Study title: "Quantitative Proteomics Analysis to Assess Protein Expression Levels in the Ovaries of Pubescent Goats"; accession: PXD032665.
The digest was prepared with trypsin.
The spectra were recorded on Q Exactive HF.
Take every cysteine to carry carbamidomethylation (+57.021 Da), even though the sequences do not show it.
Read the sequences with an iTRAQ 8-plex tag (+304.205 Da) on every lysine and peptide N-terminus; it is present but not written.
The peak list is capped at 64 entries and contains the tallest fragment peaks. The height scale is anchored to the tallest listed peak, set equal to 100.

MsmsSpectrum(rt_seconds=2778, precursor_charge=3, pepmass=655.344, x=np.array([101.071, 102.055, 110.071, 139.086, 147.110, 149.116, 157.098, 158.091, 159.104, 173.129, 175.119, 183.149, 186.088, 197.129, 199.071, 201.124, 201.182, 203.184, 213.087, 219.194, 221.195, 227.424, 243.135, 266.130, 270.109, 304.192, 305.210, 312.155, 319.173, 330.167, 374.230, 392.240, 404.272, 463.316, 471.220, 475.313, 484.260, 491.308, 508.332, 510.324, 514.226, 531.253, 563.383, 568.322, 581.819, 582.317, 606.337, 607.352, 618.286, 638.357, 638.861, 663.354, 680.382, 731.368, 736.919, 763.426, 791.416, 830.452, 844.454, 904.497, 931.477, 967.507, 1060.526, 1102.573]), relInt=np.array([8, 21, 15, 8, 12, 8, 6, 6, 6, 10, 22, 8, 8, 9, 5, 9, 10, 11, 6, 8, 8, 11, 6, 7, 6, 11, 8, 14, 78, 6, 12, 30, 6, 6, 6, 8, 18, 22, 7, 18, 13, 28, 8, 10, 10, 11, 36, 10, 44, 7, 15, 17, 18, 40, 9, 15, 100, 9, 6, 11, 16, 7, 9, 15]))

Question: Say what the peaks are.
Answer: 175.119 y1, 319.173 y3, 531.253 y5, 266.130 y5(2+), 618.286 y6, 731.368 y7, 844.454 y8, 931.477 y9, 1060.526 y10, 392.240 b1, 491.308 b2, 606.337 b3, 663.354 b4, 791.416 b5, 904.497 b6, 158.091 y1-17, 514.226 y5-17, 1102.573 b8-18, 463.316 a2, 763.426 a5, 173.129 SL-28 internal, 186.088 GQ internal, 201.124 SL internal, 213.087 PD internal, 243.135 IE internal, 270.109 PDG internal, 312.155 IES-18 internal, 330.167 IES internal, 101.071 immonium Q, 102.055 immonium E, 305.210 cleaved tag

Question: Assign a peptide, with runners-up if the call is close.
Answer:
1) SVN[+0.9840]GQIESLISPDGSR (99%)

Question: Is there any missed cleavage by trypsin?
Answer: Missed cleavages: none.

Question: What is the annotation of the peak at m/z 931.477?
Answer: mz=931.477; ion=y9; description=the last 9 residues (SLISPDGSR), charge 1+

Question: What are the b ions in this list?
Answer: b1, b2, b3, b4, b5 and b6.

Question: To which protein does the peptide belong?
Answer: Collagen type III alpha 1 chain (A0A8C2PK95), residues 1241 to 1256; it is shared, with other genes numbering 2.